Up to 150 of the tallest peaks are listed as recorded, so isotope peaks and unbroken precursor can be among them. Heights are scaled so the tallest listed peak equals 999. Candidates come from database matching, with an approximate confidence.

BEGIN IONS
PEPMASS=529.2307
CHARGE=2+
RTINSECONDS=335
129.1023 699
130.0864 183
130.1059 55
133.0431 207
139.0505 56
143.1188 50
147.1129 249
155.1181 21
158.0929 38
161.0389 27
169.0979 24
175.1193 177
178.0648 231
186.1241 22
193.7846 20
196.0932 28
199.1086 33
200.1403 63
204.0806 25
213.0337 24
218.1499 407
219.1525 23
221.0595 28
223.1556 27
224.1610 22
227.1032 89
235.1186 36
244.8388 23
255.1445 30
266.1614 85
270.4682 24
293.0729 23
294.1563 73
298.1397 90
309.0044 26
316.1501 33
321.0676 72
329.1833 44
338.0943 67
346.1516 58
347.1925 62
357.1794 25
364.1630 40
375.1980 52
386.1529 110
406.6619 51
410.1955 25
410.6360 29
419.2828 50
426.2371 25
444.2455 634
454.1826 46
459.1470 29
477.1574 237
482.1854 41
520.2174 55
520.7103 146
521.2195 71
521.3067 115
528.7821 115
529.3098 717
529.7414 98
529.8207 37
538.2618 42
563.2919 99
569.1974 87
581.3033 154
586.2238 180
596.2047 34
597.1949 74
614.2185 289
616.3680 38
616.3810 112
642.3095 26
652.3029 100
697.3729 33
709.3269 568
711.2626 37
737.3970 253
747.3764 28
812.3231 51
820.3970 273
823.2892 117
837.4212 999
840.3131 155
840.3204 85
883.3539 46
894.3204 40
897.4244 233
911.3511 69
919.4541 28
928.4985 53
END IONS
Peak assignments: y1+ 147.1129, y2+ 218.1499, y3+ 347.1925, y4+ 444.2455, y5+ 581.3033, y6+ 737.3970, y7+ 897.4244, b2+ 321.0676, b3+ 477.1574, b4+ 614.2185, b5+ 711.2626, b6+ 840.3131, b7+ 911.3511, y1-H2O+ 129.1023, y1-NH3+ 130.0864, y2-H2O+ 200.1403, y3-H2O+ 329.1833, y4-H2O+ 426.2371, y5-H2O+ 563.2919, b3-H2O+ 459.1470, b4-H2O+ 596.2047, b4-NH3+ 597.1949, b6-NH3+ 823.2892, b7-NH3+ 894.3204, a1+ 133.0431, a2+ 293.0729, a4+ 586.2238, a6+ 812.3231, a7+ 883.3539, PE-CO internal 199.1086, PE internal 227.1032, HP internal 235.1186, K[Formyl]H-CO internal 266.1614, K[Formyl]H internal 294.1563, PEA internal 298.1397, HPE-H2O internal 346.1516, HPE internal 364.1630, y1-H2O+ isotope 130.1059, y2+ isotope 219.1525
Peptide matches:
  C[Carbamidomethyl]C[Carbamidomethyl]K[Formyl]HPEAK, 90%
Precursor error: -1.2 ppm; Cleavages seen: 7 of 7; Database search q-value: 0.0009; Protein match: Albumin (ALB, P02768); Position in protein: 461-468; Protein's organism: Homo sapiens; Measured neutral mass: 1056.447 Da

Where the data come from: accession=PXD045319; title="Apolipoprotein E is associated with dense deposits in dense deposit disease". Sample from Homo sapiens. Conditions of this sample: material: laser-microdissected glomeruli (FFPE kidney biopsy). Digestion: trypsin.